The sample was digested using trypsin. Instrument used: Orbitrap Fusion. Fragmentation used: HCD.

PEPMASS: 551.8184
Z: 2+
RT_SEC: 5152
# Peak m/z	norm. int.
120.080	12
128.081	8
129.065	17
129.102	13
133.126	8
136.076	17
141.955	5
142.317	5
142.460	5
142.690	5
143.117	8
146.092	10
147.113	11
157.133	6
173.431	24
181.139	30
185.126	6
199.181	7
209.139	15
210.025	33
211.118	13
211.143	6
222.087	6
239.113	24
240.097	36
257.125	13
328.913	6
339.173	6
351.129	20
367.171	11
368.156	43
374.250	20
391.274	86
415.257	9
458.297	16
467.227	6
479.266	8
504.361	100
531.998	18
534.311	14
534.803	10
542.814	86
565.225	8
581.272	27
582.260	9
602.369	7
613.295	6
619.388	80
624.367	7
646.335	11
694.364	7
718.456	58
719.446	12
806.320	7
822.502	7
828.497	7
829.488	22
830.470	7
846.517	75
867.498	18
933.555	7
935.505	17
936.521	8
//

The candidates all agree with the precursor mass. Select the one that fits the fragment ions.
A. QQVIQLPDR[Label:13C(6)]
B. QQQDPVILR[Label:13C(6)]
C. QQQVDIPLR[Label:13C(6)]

Final answer: C, QQQVDIPLR[Label:13C(6)]. Matching the b and y ions to the spectrum gives 3 for A, 4 for B and 7 for C.

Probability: 99%
Fragment matches: y1 at 181.139 | y3 at 391.274 | y4 at 504.361 | y5 at 619.388 | y6 at 718.456 | y7 at 846.517 | b2 at 257.125 | y3-NH3 at 374.250 | y7-H2O at 828.497 | y7-NH3 at 829.488 | b2-H2O at 239.113 | b2-NH3 at 240.097 | b3-H2O at 367.171 | b3-NH3 at 368.156 | b4-NH3 at 467.227 | b5-H2O at 581.272 | precursor-H2O(2+) at 542.814 | IP internal at 211.143